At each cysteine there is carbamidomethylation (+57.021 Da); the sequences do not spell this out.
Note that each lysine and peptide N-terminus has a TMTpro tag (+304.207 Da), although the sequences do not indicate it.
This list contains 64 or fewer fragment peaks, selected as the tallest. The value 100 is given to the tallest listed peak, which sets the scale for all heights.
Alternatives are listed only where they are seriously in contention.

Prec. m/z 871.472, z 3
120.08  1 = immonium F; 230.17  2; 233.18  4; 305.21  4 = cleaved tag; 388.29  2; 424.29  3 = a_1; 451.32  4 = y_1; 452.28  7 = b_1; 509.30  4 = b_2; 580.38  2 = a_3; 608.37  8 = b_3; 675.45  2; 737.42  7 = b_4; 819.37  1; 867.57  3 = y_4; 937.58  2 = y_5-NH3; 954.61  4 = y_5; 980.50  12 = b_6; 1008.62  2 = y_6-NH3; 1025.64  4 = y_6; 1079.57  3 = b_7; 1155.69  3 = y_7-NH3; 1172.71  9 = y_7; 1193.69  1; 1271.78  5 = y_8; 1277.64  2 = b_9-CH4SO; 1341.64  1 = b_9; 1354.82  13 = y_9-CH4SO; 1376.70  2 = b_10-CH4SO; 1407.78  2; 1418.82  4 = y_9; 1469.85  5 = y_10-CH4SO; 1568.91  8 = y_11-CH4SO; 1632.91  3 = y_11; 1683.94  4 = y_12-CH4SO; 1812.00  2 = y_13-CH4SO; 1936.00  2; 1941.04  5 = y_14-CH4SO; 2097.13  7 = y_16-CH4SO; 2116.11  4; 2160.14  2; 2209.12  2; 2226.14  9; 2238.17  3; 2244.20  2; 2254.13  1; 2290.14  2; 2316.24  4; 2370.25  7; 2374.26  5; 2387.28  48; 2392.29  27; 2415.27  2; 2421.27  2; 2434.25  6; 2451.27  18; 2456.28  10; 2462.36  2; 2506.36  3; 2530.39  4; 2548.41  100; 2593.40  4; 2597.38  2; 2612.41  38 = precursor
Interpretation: FGVEQDVDM(ox)VFASFIRK 99%
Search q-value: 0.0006; Precursor neutral mass: 2611.394 Da

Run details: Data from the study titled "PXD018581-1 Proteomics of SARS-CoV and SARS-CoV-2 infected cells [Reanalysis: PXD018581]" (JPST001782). Samples were multiplexed with TMT labelling, so each run holds several conditions. Conditions of this sample: organism: Homo sapiens; strain: H1299; material: cells. Enzymatic digestion was performed using trypsin. These spectra were measured on Q Exactive HF-X.